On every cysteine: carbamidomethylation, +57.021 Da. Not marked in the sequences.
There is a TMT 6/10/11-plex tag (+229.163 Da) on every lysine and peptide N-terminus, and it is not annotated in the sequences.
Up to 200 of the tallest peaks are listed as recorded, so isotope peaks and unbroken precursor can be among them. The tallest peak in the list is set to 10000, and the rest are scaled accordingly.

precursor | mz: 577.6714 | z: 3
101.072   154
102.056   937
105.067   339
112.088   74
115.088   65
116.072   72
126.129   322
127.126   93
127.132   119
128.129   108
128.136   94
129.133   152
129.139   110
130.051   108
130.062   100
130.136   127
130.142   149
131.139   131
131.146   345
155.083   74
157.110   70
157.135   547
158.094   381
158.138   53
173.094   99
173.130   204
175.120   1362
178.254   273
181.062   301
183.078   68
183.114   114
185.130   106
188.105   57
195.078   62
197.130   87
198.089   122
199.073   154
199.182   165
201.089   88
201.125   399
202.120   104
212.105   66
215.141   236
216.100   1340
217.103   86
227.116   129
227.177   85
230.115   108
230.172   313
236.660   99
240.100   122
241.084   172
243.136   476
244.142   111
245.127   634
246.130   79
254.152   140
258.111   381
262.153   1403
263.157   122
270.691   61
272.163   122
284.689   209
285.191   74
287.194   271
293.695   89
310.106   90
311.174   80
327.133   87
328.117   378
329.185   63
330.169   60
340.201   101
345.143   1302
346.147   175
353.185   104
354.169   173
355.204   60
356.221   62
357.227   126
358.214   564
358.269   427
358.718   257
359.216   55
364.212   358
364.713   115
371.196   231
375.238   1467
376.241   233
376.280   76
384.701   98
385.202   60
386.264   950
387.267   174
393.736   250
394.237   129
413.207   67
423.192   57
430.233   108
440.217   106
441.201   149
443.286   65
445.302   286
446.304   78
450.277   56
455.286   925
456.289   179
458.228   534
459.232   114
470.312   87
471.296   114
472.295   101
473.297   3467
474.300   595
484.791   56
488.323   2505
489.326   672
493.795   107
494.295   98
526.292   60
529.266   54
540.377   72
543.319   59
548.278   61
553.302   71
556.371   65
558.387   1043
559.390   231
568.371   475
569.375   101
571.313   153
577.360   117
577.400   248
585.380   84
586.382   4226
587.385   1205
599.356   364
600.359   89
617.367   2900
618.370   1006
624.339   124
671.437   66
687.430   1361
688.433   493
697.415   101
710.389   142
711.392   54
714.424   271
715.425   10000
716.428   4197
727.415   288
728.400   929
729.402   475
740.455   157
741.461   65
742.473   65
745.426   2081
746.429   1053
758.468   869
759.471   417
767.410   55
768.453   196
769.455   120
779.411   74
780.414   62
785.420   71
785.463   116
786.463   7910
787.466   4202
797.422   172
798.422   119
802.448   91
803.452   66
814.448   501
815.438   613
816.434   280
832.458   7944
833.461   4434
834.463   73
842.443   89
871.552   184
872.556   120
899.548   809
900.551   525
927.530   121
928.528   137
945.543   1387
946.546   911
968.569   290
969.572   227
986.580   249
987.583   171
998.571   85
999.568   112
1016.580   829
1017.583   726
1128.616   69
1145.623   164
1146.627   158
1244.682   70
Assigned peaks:
101.072,Imm-Q
102.056,Imm-E
112.088,Imm-R-NH3
126.129,tag reporter
127.126,tag reporter
127.132,tag reporter
128.129,tag reporter
128.136,tag reporter
129.133,tag reporter
129.139,tag reporter
130.136,tag reporter
130.142,tag reporter
131.139,tag reporter
131.146,tag reporter
157.110,y1-H2O+
157.135,internal AI-CO
158.094,y1-NH3+
158.138,internal AI-CO 13C
173.094,internal EA-CO
173.130,internal SL-CO
175.120,y1+
183.078,internal EA-H2O
183.114,internal SL-H2O
185.130,internal AI
188.105,internal SQ-CO
198.089,internal SQ-H2O
199.182,internal LL-CO
201.089,internal EA
201.125,internal SL
215.141,internal LE-CO
216.100,internal SQ
217.103,internal SQ 13C
227.177,internal LL
230.115,internal QE-CO
230.172,tag ion
240.100,internal QE-H2O
243.136,internal LE
244.142,y2-H2O+
245.127,y2-NH3+
246.130,y2-NH3+ 13C
254.152,internal AIS-H2O
258.111,internal QE
262.153,y2+
263.157,y2+ 13C
272.163,internal AIS
287.194,b1+
311.174,internal ISQ-H2O
327.133,internal SQE-H2O
329.185,internal ISQ
330.169,internal SLE
345.143,internal SQE
346.147,internal SQE 13C
353.185,internal QEL-H2O
356.221,internal ELL
357.227,y3-H2O+
358.214,y3-NH3+
358.269,a2+
359.216,y3-NH3+ 13C
364.212,y6-H2O++
364.713,y6-H2O++ 13C
371.196,internal QEL
375.238,y3+
376.241,y3+ 13C
386.264,b2+
387.267,b2+ 13C
445.302,a3+
446.304,a3+ 13C
455.286,b3-H2O+
456.289,b3-H2O+ 13C
458.228,internal ISQE
459.232,internal ISQE 13C
470.312,y4-H2O+
471.296,y4-NH3+
473.297,b3+
474.300,b3+ 13C
488.323,y4+
489.326,y4+ 13C
558.387,a4+
559.390,a4+ 13C
568.371,b4-H2O+
569.375,b4-H2O+ 13C
586.382,b4+
587.385,b4+ 13C
599.356,y5-H2O+
600.359,y5-H2O+ 13C
617.367,y5+
618.370,y5+ 13C
687.430,a5+
688.433,a5+ 13C
697.415,b5-H2O+
715.425,b5+
716.428,b5+ 13C
727.415,y6-H2O+
728.400,y6-NH3+
729.402,y6-NH3+ 13C
745.426,y6+
746.429,y6+ 13C
758.468,a6+
759.471,a6+ 13C
768.453,b6-H2O+
769.455,b6-H2O+ 13C
786.463,b6+
787.466,b6+ 13C
814.448,y7-H2O+
815.438,y7-NH3+
816.434,y7-NH3+ 13C
832.458,y7+
833.461,y7+ 13C
834.463,y7+ 13C2
871.552,a7+
872.556,a7+ 13C
899.548,b7+
900.551,b7+ 13C
927.530,y8-H2O+
928.528,y8-H2O+ 13C
945.543,y8+
946.546,y8+ 13C
968.569,b8-H2O+
969.572,b8-H2O+ 13C
986.580,b8+
987.583,b8+ 13C
998.571,y9-H2O+
1016.580,y9+
1017.583,y9+ 13C
1145.623,y10+
1146.627,y10+ 13C
Peptide call: GVSLEAISQELLSR
Confidence: secure, 99%
Modified residues: only the fixed ones | Formula: C72[13C]4H132N19[15N]O25 | Calculated monoisotopic mass: 1729.9777 Da | Error: +8.5 ppm | Explained intensity: 92% | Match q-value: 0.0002 | From protein: Histidine biosynthesis bifunctional protein HisIE (hisI, B8FP25) | Location: 211-224 | Precursor neutral mass: 1729.992 Da | Residues the ladder does not order: none

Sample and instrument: The analysed material came from Desulfitobacterium hafniense DCB-2. The sample: strain: DCB-2; material: cells; extract: OFF-Gel peptide fraction; fraction: 02. The proteins were cleaved with trypsin. Note that the data were acquired on Orbitrap Fusion Lumos with HCD fragmentation.